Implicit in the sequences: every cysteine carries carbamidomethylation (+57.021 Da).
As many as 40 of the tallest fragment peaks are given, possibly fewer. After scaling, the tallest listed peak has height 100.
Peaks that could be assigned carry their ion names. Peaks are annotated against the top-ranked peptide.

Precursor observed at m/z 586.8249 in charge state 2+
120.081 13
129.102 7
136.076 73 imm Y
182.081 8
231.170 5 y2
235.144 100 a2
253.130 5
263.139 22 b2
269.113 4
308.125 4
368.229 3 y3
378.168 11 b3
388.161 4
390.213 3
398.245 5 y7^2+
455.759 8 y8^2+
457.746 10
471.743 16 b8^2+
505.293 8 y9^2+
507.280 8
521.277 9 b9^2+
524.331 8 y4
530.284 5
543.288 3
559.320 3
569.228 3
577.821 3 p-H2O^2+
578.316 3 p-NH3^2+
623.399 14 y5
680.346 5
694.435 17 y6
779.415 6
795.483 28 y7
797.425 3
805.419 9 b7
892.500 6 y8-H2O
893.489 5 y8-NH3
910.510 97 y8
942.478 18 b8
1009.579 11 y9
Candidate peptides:
1) YVDTAVRHVL | 99%
Chemical formula: C53H85N15O15; Theoretical neutral mass: 1171.6350 Da; Mass error: +0.2 ppm; Backbone bonds with an ion: 9 of 9; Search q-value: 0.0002; Protein: Small ribosomal subunit protein uS3 (RPS3, P23396); Location: 167-176; Protein's organism: Homo sapiens; Order taken from the database: none

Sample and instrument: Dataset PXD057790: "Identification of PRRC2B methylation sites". This one is from Homo sapiens. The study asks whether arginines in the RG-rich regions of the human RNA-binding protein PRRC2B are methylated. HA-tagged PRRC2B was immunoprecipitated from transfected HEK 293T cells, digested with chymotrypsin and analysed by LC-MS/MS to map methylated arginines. Sample details: strain: HEK 293T; extract: chymotrypsin digest. Enzymatic digestion was performed using chymotrypsin. Spectra were recorded on Q Exactive using HCD fragmentation.